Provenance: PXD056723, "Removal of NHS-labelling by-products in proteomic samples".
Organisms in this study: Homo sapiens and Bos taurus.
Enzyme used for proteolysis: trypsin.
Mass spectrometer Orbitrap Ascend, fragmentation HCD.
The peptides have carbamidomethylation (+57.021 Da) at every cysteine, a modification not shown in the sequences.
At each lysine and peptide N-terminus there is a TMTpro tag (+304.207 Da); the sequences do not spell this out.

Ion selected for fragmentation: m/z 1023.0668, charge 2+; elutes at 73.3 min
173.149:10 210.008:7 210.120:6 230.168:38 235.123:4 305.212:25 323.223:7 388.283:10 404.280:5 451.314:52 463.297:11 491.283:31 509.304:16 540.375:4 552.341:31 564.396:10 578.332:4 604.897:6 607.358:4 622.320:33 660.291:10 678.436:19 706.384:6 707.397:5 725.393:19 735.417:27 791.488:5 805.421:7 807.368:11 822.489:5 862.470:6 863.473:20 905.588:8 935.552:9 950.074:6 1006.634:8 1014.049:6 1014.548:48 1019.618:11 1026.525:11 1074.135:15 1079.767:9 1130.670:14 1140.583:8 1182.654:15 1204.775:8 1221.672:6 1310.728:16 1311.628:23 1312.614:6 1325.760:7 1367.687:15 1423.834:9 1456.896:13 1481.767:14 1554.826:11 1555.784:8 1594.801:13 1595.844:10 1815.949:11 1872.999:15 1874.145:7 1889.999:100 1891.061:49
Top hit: WMIQYNNLNLK (0.99)
PTMs: only the fixed ones
Calculated monoisotopic mass: 2044.1425 Da
Precursor mass error: -11.5 ppm
Bond coverage: 8 of 10
Precursor neutral mass: 2044.119 Da
Residues whose order the peaks leave open: W1-M2, N7-L8
Explained peaks:
305.21  tag ion
451.31  y1
463.30  a1
564.40  y2
678.44  y3
735.42  b3
863.47  b4
905.59  y5
1014.55  parent-NH3++
1019.62  y6
1026.53  b5
1140.58  b6
1310.73  y8
1367.69  b8
1423.83  y9
1481.77  b9